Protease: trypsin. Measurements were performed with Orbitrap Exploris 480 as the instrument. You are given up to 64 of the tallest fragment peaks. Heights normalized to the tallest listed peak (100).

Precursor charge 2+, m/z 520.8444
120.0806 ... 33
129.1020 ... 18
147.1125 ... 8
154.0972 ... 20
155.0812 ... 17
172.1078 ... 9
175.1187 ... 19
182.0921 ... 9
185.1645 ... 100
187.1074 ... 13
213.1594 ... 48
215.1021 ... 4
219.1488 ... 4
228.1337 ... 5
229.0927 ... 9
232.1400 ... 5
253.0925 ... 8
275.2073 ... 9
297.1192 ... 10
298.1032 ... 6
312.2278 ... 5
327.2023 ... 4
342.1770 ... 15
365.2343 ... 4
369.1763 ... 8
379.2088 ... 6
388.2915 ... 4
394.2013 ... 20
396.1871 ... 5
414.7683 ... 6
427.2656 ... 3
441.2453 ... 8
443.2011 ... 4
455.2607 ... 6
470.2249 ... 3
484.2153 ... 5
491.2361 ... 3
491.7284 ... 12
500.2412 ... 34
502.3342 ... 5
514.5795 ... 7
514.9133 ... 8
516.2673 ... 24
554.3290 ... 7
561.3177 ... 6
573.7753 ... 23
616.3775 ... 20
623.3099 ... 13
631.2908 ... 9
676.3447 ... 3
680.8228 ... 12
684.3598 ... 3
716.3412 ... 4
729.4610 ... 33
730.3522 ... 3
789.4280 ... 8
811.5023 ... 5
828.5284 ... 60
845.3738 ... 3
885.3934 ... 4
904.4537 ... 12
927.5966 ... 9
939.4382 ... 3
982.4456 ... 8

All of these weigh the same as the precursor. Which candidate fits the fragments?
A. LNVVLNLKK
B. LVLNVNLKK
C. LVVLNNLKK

LVVLNNLKK (C). Counting the matched b and y ions gives 7 for A, 8 for B and 12 for C.

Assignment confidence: 99%
Fragment assignments: 129.1020 y1-18, 147.1125 y1, 185.1645 a2, 213.1594 b2, 275.2073 y2, 312.2278 b3, 327.2023 internal VLN, 342.1770 internal LNN, 365.2343 y6(2+), 388.2915 y3, 414.7683 y7(2+), 441.2453 internal VLNN, 455.2607 internal LNNL, 502.3342 y4, 616.3775 y5, 729.4610 y6, 811.5023 y7-17, 828.5284 y7, 927.5966 y8
Further peaks fit a co-eluting peptide: HDLDLIC[Carbamidomethyl]R (2+, m/z 521.26): 175.1187 y1, 253.0925 b2, 561.3177 y4, 676.3447 y5, 789.4280 y6, 904.4537 y7